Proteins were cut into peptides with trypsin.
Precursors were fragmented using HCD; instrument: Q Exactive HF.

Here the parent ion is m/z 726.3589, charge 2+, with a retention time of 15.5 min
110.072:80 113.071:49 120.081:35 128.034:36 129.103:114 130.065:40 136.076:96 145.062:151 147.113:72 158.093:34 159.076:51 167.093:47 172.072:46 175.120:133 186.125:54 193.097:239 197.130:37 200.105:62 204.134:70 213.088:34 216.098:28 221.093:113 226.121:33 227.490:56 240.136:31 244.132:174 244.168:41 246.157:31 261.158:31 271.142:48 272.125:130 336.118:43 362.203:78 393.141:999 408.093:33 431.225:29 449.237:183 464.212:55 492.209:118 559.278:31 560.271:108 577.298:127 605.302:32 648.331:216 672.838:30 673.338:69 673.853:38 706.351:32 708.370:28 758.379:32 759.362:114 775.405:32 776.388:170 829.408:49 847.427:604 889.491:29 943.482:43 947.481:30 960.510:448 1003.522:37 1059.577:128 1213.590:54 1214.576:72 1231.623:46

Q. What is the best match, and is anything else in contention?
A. GYD[Carbamidomethyl]VIAQAQSGTGK
Confidence: highly likely, 90%
Alternative assignments: none found

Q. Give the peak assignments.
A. 129.103: y1-H2O, 136.076: immonium Y, 145.062: int. SG, 147.113: y1, 159.076: int. GT, 186.125: y2-H2O, 193.097: a2, 200.105: int. AQ, 204.134: y2, 216.098: int. QS, 221.093: b2, 244.132: int. D[Carbamidomethyl]V-CO, 271.142: int. AQA, 272.125: int. D[Carbamidomethyl]V, 336.118: int. YD[Carbamidomethyl], 362.203: y4, 393.141: b3, 431.225: y5-H2O, 449.237: y5, 464.212: a4, 492.209: b4, 559.278: y6-H2O, 560.271: y6-NH3, 577.298: y6, 648.331: y7, 758.379: y8-H2O, 759.362: y8-NH3, 776.388: y8, 829.408: y9-H2O, 847.427: y9, 943.482: y10-NH3, 960.510: y10, 1059.577: y11, 1231.623: y12

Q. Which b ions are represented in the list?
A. b2, b3 and b4.